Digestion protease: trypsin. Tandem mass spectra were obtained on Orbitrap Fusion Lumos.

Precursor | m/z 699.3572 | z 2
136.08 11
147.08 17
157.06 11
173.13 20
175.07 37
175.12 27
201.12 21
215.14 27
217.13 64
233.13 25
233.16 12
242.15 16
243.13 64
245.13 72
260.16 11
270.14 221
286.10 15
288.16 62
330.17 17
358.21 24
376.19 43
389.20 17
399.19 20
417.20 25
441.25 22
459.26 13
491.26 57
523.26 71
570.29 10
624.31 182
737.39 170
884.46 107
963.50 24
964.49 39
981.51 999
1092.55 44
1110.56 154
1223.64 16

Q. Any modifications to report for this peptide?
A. No modification to report.

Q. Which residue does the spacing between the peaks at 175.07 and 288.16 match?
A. Subtraction gives 113.09, which matches the residue mass of leucine or isoleucine (L/I) (113.08).

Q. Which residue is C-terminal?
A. Arginine, written R.

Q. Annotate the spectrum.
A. 175.12 -> y1 +R; 376.19 -> y3 +SN; 523.26 -> y4 +F; 624.31 -> y5 +T; 737.39 -> y6 +L; 884.46 -> y7 +F; 981.51 -> y8 +P; 491.26 -> y8^2+; 1110.56 -> y9 +E; 1223.64 -> y10 +I; 175.07 -> b2 +SS; 288.16 -> b3 +I; 417.20 -> b4 +E; 963.50 -> y8-H2O; 964.49 -> y8-NH3; 1092.55 -> y9-H2O; 157.06 -> b2-H2O; 270.14 -> b3-H2O; 399.19 -> b4-H2O; 147.08 -> a2; 260.16 -> a3; 389.20 -> a4; 173.13 -> int(SI-CO); 201.12 -> int(SI); 215.14 -> int(LT); 217.13 -> int(PF-CO); 243.13 -> int(IE); 245.13 -> int(PF); 330.17 -> int(SIE); 358.21 -> int(PFL); 459.26 -> int(PFLT)

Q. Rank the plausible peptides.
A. {"SSIEPFLTFSNR": "99%"}

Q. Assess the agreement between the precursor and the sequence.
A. m/z (calc) = 699.3566; error = +0.8 ppm.

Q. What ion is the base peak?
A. Ion y8 is the peak at m/z 981.51: the last 8 residues (PFLTFSNR), charge 1+.

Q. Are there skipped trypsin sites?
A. Zero.

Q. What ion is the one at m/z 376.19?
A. m/z 376.19 = y3; the last 3 residues (SNR), charge 1+.